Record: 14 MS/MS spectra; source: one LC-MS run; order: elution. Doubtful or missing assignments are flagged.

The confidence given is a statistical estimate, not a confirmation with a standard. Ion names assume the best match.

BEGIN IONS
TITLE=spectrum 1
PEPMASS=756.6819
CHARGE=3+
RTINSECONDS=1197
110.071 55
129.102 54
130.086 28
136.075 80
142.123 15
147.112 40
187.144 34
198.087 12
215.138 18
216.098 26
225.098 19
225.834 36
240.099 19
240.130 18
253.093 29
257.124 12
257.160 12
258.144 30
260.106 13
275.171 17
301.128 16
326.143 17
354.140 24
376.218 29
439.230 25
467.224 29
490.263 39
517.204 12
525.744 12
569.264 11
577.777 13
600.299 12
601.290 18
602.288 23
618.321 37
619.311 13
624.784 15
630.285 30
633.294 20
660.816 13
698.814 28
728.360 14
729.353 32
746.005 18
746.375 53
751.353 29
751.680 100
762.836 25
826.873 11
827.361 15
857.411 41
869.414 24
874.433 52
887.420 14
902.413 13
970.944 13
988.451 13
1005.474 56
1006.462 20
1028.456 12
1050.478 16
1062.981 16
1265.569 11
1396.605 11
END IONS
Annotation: none made
Putative peptide: no reliable match

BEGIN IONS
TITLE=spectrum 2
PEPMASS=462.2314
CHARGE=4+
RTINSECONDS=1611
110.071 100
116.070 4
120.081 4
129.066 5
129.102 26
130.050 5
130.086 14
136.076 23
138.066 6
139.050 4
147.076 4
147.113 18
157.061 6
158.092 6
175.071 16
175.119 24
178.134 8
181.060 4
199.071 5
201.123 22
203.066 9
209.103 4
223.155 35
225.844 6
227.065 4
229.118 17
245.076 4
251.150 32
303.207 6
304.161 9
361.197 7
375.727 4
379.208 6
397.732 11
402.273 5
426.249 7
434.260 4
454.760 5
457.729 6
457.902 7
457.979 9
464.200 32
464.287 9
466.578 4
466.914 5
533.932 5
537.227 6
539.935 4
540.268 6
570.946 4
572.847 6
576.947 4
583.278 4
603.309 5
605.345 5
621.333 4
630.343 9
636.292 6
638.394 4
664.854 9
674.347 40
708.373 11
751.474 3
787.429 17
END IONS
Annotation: 110.071 = immonium H | 129.102 = y1-H2O | 130.086 = y1-NH3 | 147.113 = y1 | 201.123 = a2 | 229.118 = b2 | 303.207 = y3 | 402.273 = y4 | 457.729 = precursor-H2O 4+ | 457.979 = precursor-NH3 4+ | 539.935 = y16 3+ | 540.268 = y16 3+ iso1 | 621.333 = y12 2+ | 638.394 = y6 | 664.854 = y13 2+ | 708.373 = y14 2+ | 751.474 = y7
Putative peptide: VEDSSSN(-17.03)GQAHIHVVGVK
Probability: 50%
Runners-up: VEDSSSNGQ(-17.03)AHIHVVGVK (20%)

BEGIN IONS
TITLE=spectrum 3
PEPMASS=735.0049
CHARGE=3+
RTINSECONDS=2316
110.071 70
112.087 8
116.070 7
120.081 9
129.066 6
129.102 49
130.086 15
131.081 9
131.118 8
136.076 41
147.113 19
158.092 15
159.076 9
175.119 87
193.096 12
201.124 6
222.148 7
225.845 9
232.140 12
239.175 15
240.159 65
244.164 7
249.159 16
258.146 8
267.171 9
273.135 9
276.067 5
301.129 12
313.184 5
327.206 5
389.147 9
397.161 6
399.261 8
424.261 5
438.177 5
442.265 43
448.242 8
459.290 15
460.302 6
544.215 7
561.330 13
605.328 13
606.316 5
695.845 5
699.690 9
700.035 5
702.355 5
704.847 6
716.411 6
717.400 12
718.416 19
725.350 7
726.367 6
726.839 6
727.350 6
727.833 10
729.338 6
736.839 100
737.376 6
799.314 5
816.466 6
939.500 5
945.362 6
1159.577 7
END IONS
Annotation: 110.071 = immonium H | 129.102 = y1-H2O | 130.086 = y1-NH3 | 136.076 = immonium Y | 147.113 = y1 | 258.146 = y2-H2O | 273.135 = a2 | 301.129 = b2 | 397.161 = b3-H2O | 544.215 = b4 | 729.338 = precursor-NH3 3+ | 737.376 = y12 2+ | 945.362 = b8 | 1159.577 = y9
Putative peptide: HYNEEGSQVYNDAH(+57.02)ILEK
Probability: 30%
Runners-up: HYNEEGSQVYND(+57.02)AHILEK (10%)

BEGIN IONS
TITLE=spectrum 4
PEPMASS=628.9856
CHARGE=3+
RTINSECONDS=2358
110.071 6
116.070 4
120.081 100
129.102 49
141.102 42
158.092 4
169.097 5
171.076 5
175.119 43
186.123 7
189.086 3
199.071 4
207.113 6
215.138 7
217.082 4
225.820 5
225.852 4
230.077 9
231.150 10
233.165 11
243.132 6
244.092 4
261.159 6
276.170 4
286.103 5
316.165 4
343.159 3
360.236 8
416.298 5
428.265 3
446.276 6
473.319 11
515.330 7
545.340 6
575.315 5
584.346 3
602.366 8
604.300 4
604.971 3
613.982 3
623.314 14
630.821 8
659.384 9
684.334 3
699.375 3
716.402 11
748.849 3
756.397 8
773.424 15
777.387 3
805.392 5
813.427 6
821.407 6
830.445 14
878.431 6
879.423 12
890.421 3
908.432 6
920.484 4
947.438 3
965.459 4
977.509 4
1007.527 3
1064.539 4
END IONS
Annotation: 120.081 = immonium F | 158.092 = y1-NH3 | 171.076 = int(ST-H2O) | 175.119 = y1 | 186.123 = b3-H2O 2+ | 189.086 = int(ST) | 199.071 = int(ES-H2O) | 215.138 = int(LE-CO) | 217.082 = int(ES) | 233.165 = int(FL-CO) | 243.132 = int(LE) | 244.092 = int(NE) | 261.159 = int(FL) | 276.170 = b2 | 360.236 = y2 | 473.319 = y3 | 584.346 = y4-H2O | 602.366 = y4 | 623.314 = precursor-NH3 3+ | 684.334 = y11 2+ | 699.375 = y5-NH3 | 716.402 = y5 | 748.849 = y12 2+ | 805.392 = y13 2+ | 813.427 = y6-NH3 | 821.407 = b7 | 830.445 = y6 | 890.421 = b8-H2O | 908.432 = b8 | 977.509 = y7 | 1064.539 = y8
Putative peptide: KFLESTDSFNNELK(+57.02)R
Probability: 70%
Runners-up: nothing close

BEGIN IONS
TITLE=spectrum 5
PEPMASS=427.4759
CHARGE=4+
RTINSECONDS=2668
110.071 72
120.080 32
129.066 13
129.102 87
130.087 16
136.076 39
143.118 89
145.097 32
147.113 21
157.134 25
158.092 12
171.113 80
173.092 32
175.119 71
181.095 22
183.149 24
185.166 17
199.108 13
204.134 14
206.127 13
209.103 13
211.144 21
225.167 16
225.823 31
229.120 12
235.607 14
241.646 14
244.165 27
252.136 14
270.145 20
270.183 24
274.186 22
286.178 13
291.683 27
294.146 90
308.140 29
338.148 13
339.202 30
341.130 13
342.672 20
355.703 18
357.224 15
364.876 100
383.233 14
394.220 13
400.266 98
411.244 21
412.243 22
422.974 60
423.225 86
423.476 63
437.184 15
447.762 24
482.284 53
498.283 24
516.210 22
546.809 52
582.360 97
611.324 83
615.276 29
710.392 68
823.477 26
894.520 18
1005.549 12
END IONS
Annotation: 110.071 = immonium H | 145.097 = int(TA-CO) | 158.092 = y1-NH3 | 171.113 = int(PT-CO) | 173.092 = int(TA) | 175.119 = y1 | 181.095 = int(PT-H2O) | 199.108 = int(PT) | 206.127 = y3 2+ | 209.103 = int(AH) | 229.120 = int(EV) | 241.646 = y4 2+ | 270.145 = int(PTA) | 274.186 = y2 | 308.140 = b5 2+ | 355.703 = y6 2+ | 364.876 = y10 3+ | 394.220 = y3-NH3 | 411.244 = y3 | 412.243 = y7 2+ | 422.974 = precursor-H2O 4+ | 423.225 = precursor-NH3 4+ | 423.476 = precursor-NH3 4+ iso1 | 447.762 = y8 2+ | 482.284 = y4 | 498.283 = y9 2+ | 516.210 = b4 | 546.809 = y10 2+ | 611.324 = y5 | 615.276 = b5 | 710.392 = y6 | 823.477 = y7 | 894.520 = y8
Putative peptide: M(+15.99)KE(-18.01)EVPTALVEAHVR
Probability: 45%
Runners-up: M(+15.99)KEE(-18.01)VPTALVEAHVR (45%)
Protein: SWI/SNF complex subunit SMARCC2 (SMARCC2, Q8TAQ2); Location: 703-717

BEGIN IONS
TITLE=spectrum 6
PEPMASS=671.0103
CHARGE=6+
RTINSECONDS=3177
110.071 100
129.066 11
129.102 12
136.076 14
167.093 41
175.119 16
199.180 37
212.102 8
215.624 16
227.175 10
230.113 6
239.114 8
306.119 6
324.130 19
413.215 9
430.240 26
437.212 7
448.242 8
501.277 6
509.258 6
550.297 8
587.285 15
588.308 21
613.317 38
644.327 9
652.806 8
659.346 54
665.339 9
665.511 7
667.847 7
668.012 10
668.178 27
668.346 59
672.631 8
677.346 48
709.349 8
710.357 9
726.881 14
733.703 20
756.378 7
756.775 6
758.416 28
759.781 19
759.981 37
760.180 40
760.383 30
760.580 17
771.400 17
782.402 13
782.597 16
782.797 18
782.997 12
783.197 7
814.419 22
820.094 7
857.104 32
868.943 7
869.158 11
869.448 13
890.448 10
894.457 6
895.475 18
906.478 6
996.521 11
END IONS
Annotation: 110.071 = immonium H | 175.119 = y1 | 212.102 = int(QT-H2O) | 215.624 = y4 2+ | 230.113 = int(QT) | 239.114 = int(TH) | 413.215 = y4-NH3 | 430.240 = y4 | 448.242 = y9 2+ | 501.277 = y5 | 550.297 = b4 | 587.285 = b10 2+ | 588.308 = y6 | 613.317 = y12 2+ | 652.806 = b11 2+ | 659.346 = y7 | 668.012 = precursor-H2O 6+ | 668.178 = precursor-NH3 6+ | 668.346 = y13-H2O 2+ | 677.346 = y13 2+ | 709.349 = b12 2+ | 726.881 = y14 2+ | 733.703 = b19 3+ | 758.416 = y8 | 771.400 = b20 3+ | 782.402 = y15-NH3 2+ | 814.419 = b21 3+ | 857.104 = b22 3+ | 895.475 = y9 | 906.478 = y25 3+ | 996.521 = y10
Putative peptide: (+57.02)-LIEHPSSSHQMLSEIRPQAIEQVQTQTHVASAPASR
Probability: 30%
Runners-up: LIEH(+57.02)PSSSHQMLSEIRPQAIEQVQTQTHVASAPASR (30%); LIE(+57.02)HPSSSHQMLSEIRPQAIEQVQTQTHVASAPASR (10%)

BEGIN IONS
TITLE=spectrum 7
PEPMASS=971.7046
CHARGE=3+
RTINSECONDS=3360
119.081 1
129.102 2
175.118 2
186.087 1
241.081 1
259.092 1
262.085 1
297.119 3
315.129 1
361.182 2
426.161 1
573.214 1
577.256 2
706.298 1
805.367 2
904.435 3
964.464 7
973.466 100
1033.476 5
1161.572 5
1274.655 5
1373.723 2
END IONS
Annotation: none made
Putative peptide: no reliable match

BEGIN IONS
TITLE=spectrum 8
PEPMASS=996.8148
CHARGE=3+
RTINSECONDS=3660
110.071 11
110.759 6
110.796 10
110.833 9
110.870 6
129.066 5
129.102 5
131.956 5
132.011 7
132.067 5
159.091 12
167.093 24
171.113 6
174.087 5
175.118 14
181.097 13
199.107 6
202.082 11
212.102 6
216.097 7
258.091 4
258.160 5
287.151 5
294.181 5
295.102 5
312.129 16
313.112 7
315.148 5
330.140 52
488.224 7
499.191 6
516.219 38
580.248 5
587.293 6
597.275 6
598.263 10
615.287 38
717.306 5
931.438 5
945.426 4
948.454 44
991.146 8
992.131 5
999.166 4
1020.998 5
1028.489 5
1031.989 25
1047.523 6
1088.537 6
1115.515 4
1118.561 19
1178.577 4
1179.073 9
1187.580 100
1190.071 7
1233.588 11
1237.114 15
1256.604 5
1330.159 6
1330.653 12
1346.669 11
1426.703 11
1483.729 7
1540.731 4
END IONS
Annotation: 110.071 = immonium H | 159.091 = immonium W | 171.113 = int(AV) | 174.087 = a2 | 175.118 = y1 | 181.097 = int(PT-H2O) | 199.107 = int(PT) | 202.082 = b2 | 212.102 = int(PN) | 216.097 = int(SQ) | 258.091 = int(PC(+57.02)) | 312.129 = b3-H2O | 313.112 = b3-NH3 | 330.140 = b3 | 488.224 = a4 | 499.191 = b4-NH3 | 516.219 = b4 | 580.248 = int(PNSSH(+57.02)) | 587.293 = a5 | 597.275 = b5-H2O | 598.263 = b5-NH3 | 615.287 = b5 | 717.306 = int(PNSSH(+57.02)H) | 948.454 = y8 | 991.146 = precursor-NH3 3+ | 1020.998 = b18 2+ | 1031.989 = y18 2+ | 1047.523 = y9 | 1088.537 = y19 2+ | 1118.561 = y10 | 1178.577 = y21-H2O 2+ | 1179.073 = y21-NH3 2+ | 1187.580 = y21 2+ | 1233.588 = y11 | 1237.114 = y22 2+ | 1330.159 = y23 2+ | 1330.653 = y23 2+ iso1 | 1346.669 = y12 | 1483.729 = y13
Putative peptide: NSQWVPTLPNSSH(+57.02)HLDAVPC(+57.02)STTINR
Probability: 55%
Runners-up: NSQWVPTLPNSSHH(+57.02)LDAVPC(+57.02)STTINR (10%)

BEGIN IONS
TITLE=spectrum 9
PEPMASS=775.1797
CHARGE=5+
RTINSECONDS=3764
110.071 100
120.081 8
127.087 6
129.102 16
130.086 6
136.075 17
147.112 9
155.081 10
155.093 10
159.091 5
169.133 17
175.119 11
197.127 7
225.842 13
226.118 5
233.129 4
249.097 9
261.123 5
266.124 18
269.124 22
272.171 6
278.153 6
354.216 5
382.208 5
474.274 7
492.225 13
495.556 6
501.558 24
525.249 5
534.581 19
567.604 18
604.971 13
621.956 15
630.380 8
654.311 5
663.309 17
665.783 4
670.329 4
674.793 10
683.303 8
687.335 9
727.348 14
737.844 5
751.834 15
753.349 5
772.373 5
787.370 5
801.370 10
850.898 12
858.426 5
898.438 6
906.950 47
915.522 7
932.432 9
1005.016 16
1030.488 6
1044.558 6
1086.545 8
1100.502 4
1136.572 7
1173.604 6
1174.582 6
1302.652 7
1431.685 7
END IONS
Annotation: 110.071 = immonium H | 127.087 = int(PG-CO) | 129.102 = y1-H2O | 130.086 = y1-NH3 | 136.075 = immonium Y | 147.112 = y1 | 155.081 = int(PG) | 159.091 = immonium W | 169.133 = int(PV-CO) | 197.127 = int(PV) | 226.118 = int(KN(-17.03)) | 249.097 = b2-NH3 | 261.123 = y2-NH3 | 266.124 = b2 | 269.124 = int(PGN) | 278.153 = y2 | 382.208 = int(PGNL) | 474.274 = y4 | 501.558 = b14 3+ | 534.581 = b15 3+ | 567.604 = b16 3+ | 604.971 = y15 3+ | 621.956 = b17 3+ | 630.380 = y5 | 654.311 = b18 3+ | 674.793 = b13-NH3 2+ | 683.303 = b13 2+ | 687.335 = b19 3+ | 751.834 = b14 2+ | 753.349 = b7 | 801.370 = b15 2+ | 850.898 = b16 2+ | 858.426 = y14 2+ | 898.438 = y15-NH3 2+ | 906.950 = y15 2+ | 915.522 = y7 | 932.432 = b17 2+ | 1005.016 = y17 2+ | 1030.488 = b19 2+ | 1044.558 = y8 | 1086.545 = y18 2+ | 1173.604 = y9 | 1302.652 = y10 | 1431.685 = y11
Putative peptide: HQGTVTEDKN(-17.03)NASHVVYPVPGNLEEEEWVRPVMK
Probability: 35%
Runners-up: HQGTVTEDKNN(-17.03)ASHVVYPVPGNLEEEEWVRPVMK (35%)

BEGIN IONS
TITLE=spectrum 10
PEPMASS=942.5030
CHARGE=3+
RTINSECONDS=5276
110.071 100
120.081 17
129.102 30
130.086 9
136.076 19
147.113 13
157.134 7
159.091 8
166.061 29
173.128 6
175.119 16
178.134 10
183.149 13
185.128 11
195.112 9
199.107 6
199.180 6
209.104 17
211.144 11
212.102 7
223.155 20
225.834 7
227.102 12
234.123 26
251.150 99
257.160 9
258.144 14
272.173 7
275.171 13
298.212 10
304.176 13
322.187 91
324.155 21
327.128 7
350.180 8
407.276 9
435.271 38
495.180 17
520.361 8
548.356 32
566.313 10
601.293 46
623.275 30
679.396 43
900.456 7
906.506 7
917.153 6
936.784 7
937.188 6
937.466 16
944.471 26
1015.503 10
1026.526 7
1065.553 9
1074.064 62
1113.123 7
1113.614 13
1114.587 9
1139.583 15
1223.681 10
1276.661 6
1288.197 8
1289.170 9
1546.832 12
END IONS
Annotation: 110.071 = immonium H | 129.102 = y1-H2O | 130.086 = y1-NH3 | 147.113 = y1 | 157.134 = int(AL-CO) | 183.149 = int(PI-CO) | 185.128 = int(AL) | 195.112 = int(PP) | 209.104 = int(HA) | 211.144 = int(PI) | 212.102 = int(PN) | 223.155 = a2 | 251.150 = b2 | 257.160 = y2-H2O | 258.144 = y2-NH3 | 275.171 = y2 | 298.212 = int(ALL) | 304.176 = b3-H2O | 322.187 = b3 | 327.128 = int(DPN) | 407.276 = a4 | 435.271 = b4 | 520.361 = a5 | 548.356 = b5 | 601.293 = y5 | 679.396 = b6 | 1015.503 = y9 | 1065.553 = y19-NH3 2+ | 1074.064 = y19 2+ | 1139.583 = y20 2+
Putative peptide: LHALLMPPEPIIINHVISVDPNDQK with a sodium ion in place of a proton (+21.982 Da) (unlocalised)
Probability: 40%
Runners-up: nothing close

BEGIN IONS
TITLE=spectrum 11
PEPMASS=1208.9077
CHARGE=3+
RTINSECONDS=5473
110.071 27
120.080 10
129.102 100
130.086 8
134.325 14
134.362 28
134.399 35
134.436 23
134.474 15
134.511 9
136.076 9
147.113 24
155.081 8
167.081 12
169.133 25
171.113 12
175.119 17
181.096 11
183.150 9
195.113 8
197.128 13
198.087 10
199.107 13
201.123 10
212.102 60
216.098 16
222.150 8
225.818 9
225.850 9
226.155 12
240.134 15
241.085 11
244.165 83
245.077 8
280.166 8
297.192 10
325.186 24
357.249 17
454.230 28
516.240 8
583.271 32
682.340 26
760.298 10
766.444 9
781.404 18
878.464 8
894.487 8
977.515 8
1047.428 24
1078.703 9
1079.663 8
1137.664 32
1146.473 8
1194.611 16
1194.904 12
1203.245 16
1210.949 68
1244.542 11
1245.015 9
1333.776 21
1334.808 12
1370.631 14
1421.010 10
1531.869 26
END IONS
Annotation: none made
Putative peptide: not identified

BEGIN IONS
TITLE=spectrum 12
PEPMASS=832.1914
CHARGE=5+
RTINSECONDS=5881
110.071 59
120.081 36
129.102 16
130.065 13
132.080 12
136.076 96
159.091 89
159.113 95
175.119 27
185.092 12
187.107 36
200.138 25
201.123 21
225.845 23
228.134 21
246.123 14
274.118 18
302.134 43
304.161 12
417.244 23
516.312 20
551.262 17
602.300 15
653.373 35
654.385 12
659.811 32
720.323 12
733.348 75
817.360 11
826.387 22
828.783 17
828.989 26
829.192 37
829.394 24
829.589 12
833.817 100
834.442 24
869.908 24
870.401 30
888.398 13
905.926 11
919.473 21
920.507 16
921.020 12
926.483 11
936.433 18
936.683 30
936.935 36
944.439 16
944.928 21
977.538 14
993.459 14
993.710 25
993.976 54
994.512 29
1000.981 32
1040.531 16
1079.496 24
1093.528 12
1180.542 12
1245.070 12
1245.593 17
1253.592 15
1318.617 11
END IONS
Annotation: 110.071 = immonium H | 120.081 = immonium F | 136.076 = immonium Y | 159.091 = immonium W | 159.113 = a2 | 175.119 = y1 | 185.092 = int(PS) | 187.107 = b2 | 201.123 = int(VT) | 246.123 = int(SW-CO) | 274.118 = int(SW) | 302.134 = b3 | 304.161 = y2 | 417.244 = y3 | 516.312 = y4 | 551.262 = y12 3+ | 602.300 = y9 2+ | 653.373 = y5 | 659.811 = y10 2+ | 733.348 = y11 2+ | 826.387 = y12 2+ | 828.783 = precursor-NH3 5+ | 828.989 = precursor-NH3 5+ iso1 | 829.192 = precursor-NH3 5+ iso2 | 829.394 = precursor-NH3 5+ iso3 | 869.908 = y13 2+ | 926.483 = y7 | 944.439 = b17 2+ | 1000.981 = b18 2+ | 1040.531 = y8 | 1245.070 = b23-NH3 2+ | 1253.592 = b23 2+ | 1318.617 = y10
Putative peptide: SVDLGEDNVTEQTNHIIIPSYASWFDYNC(+57.02)IHVIER with a sodium ion in place of a proton (+21.982 Da) (unlocalised)
Probability: 40%
Runners-up: nothing close

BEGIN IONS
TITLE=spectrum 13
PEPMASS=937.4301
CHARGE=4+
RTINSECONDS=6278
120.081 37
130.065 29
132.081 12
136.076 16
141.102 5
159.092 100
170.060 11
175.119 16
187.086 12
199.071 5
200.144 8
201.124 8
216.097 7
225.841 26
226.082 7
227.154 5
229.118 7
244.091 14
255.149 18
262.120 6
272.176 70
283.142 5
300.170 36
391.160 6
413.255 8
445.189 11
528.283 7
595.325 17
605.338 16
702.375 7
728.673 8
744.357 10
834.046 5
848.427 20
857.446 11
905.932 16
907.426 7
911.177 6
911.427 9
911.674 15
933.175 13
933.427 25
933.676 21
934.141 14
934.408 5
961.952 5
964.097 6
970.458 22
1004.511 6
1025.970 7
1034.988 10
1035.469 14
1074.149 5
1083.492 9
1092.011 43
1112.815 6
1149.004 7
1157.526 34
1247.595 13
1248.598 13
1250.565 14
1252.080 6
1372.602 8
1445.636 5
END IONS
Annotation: 120.081 = immonium F | 136.076 = immonium Y | 159.092 = immonium W | 175.119 = y1 | 201.124 = int(LD-CO) | 216.097 = int(NE-CO) | 226.082 = int(NE-H2O) | 229.118 = int(LD) | 244.091 = int(NE) | 262.120 = int(FN) | 272.176 = a2 | 300.170 = b2 | 391.160 = int(FNE) | 413.255 = b3 | 528.283 = b4 | 595.325 = y9 2+ | 605.338 = y5 | 702.375 = y11 2+ | 744.357 = b6 | 834.046 = y19 3+ | 848.427 = y13 2+ | 857.446 = b7 | 905.932 = y14 2+ | 933.175 = precursor-NH3 4+ | 933.427 = precursor-NH3 4+ iso1 | 933.676 = precursor-NH3 4+ iso2 | 961.952 = y15-NH3 2+ | 964.097 = y22 3+ | 970.458 = y15 2+ | 1004.511 = b8 | 1025.970 = y16-H2O 2+ | 1034.988 = y16 2+ | 1083.492 = y17-NH3 2+ | 1092.011 = y17 2+ | 1149.004 = y18-NH3 2+ | 1157.526 = y18 2+ | 1247.595 = b10 | 1248.598 = b10 iso1 | 1250.565 = y19 2+ | 1445.636 = y22 2+
Putative peptide: WILDTDIFNEWMNEEDYEVDENRK(+57.02)PVSFR
Probability: 60%
Runners-up: WILDTDIFNEWMNEEDYEVDE(+57.02)NRKPVSFR (10%)

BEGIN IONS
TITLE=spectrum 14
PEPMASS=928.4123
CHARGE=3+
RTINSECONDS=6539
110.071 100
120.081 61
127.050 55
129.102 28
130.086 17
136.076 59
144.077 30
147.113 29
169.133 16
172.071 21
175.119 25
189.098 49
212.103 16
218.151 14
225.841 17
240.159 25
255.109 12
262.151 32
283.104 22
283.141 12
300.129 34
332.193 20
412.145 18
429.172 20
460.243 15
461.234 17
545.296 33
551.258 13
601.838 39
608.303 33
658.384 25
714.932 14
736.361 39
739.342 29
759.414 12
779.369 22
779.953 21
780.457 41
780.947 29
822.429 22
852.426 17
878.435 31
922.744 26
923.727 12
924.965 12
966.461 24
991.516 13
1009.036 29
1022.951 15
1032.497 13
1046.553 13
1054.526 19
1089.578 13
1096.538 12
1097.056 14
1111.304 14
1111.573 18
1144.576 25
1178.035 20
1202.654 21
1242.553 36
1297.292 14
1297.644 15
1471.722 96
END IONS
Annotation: 110.071 = immonium H | 120.081 = immonium F | 129.102 = y1-H2O | 130.086 = y1-NH3 | 136.076 = immonium Y | 144.077 = a1 | 147.113 = y1 | 172.071 = b1 | 218.151 = y2 | 283.104 = b2-NH3 | 300.129 = b2 | 332.193 = y3 | 412.145 = b3-NH3 | 429.172 = b3 | 461.234 = y4 | 608.303 = y5 | 739.342 = y6 | 852.426 = y7 | 922.744 = precursor-NH3 3+ | 966.461 = y8 | 1022.951 = b16 2+ | 1178.035 = y19 2+ | 1242.553 = y20 2+
Putative peptide: (+57.02)-NQEYETLDHLEC(+57.02)DLNLMFENAK
Probability: 75%
Runners-up: nothing close

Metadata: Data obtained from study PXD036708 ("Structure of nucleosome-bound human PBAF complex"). Source organism: Homo sapiens. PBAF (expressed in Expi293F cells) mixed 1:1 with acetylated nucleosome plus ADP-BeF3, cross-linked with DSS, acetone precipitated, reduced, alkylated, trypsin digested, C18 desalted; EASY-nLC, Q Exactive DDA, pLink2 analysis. Sample conditions: strain: Expi293F; material: purified recombinant PBAF complex bound to acetylated nucleosome; treatment: DSS cross-linking with ADP-BeF3. Proteolytic enzyme: trypsin. For these measurements the instrument was Q Exactive and fragmentation was done by HCD.